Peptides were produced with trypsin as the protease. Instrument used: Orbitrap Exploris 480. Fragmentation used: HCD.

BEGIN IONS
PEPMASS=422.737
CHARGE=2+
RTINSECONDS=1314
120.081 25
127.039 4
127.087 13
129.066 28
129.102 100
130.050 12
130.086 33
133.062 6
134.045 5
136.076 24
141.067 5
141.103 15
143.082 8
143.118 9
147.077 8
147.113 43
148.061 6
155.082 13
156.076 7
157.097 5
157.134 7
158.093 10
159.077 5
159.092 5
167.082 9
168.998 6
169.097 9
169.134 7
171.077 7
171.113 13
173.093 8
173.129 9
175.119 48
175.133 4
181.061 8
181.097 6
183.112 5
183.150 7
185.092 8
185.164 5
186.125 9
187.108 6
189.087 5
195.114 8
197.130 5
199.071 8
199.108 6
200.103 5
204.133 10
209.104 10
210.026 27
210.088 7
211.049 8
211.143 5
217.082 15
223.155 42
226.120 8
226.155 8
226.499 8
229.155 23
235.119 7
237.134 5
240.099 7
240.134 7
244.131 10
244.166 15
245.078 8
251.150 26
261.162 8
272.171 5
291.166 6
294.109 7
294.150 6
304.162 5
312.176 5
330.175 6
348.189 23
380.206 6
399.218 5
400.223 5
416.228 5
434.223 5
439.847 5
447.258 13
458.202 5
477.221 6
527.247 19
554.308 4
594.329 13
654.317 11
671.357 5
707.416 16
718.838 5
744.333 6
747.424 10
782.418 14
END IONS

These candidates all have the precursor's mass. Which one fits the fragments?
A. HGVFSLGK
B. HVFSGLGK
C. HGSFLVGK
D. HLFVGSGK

D - HLFVGSGK. Matches among the b and y ions: 3 for A, 4 for B, 3 for C and 9 for D.

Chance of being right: 0.99
Assigned peaks: 147.113 y1+, 204.133 y2+, 291.166 y3+, 348.189 y4+, 447.258 y5+, 594.329 y6+, 707.416 y7+, 251.150 b2+, 554.308 b5+, 129.102 y1-H2O+, 130.086 y1-NH3+, 186.125 y2-H2O+, 187.108 y2-NH3+, 330.175 y4-H2O+, 380.206 b3-H2O+, 223.155 a2+, 226.120 int. VGS-H2O, 244.131 int. VGS, 120.081 Imm-F